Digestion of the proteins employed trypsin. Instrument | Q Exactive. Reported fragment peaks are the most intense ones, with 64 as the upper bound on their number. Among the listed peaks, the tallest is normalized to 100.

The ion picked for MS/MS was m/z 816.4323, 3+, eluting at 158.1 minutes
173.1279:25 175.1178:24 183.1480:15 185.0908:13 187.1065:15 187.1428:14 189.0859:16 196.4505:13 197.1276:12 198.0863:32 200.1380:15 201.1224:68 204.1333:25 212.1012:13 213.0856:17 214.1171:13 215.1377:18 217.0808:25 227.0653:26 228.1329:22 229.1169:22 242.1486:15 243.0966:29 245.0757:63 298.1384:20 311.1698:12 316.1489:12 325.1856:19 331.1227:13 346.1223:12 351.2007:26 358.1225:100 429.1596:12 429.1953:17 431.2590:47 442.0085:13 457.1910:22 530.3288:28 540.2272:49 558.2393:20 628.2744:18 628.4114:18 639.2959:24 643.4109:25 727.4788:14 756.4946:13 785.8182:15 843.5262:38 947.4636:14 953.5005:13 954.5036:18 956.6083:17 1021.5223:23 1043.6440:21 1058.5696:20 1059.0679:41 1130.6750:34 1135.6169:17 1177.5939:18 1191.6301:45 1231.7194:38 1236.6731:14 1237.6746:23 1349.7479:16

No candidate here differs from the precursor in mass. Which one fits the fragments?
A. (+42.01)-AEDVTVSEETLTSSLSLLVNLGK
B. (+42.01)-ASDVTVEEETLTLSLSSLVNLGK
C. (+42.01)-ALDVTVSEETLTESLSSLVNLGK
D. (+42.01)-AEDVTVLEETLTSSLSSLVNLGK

Select A ((+42.01)-AEDVTVSEETLTSSLSLLVNLGK). Compare the matched b and y ions: 14 for A, 6 for B, 5 for C and 8 for D.

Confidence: 99%
Fragment annotation: b3 = 358.1225; b5-H2O = 540.2272; y4 = 431.2590; y8 = 843.5262; y12 = 1231.7194; y11 = 1130.6750; b2 = 243.0966; y5 = 530.3288; y6 = 643.4109; y2 = 204.1333; b6-H2O = 639.2959; b4 = 457.1910; y10 = 1043.6440; int DVT-H2O = 298.1384; b5 = 558.2393; a4 = 429.1953; y9 = 956.6083; y2-NH3 = 187.1065; y7 = 756.4946; int DVT = 316.1489; int SEE = 346.1223